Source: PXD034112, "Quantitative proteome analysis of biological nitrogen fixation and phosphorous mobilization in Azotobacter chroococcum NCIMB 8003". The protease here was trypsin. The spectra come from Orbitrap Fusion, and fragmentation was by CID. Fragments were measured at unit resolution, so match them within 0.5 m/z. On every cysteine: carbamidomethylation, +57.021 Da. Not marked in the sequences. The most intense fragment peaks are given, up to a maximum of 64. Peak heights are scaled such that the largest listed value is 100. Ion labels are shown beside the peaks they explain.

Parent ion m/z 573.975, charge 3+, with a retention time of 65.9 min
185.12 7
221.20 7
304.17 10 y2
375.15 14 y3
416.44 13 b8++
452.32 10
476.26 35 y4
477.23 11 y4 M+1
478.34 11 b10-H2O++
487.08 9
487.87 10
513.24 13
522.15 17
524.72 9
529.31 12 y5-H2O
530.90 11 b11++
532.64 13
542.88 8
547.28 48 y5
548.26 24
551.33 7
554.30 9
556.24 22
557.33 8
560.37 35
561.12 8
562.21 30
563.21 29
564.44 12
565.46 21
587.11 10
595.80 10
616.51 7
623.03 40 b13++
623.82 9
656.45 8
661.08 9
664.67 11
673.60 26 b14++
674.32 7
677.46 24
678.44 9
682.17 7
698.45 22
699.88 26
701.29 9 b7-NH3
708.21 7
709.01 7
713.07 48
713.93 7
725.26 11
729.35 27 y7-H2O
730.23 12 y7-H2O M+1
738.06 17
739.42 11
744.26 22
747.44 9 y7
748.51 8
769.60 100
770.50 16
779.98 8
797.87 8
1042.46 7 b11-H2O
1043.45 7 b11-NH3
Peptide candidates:
1. SQSTLSNLAASLATAER (confidence 0.90)
Formula: C70H122N22O28
Calculated mass: 1718.8799 Da
Intensity explained: 29%
Cleavages seen: 7 of 16
Observed mass: 1718.903 Da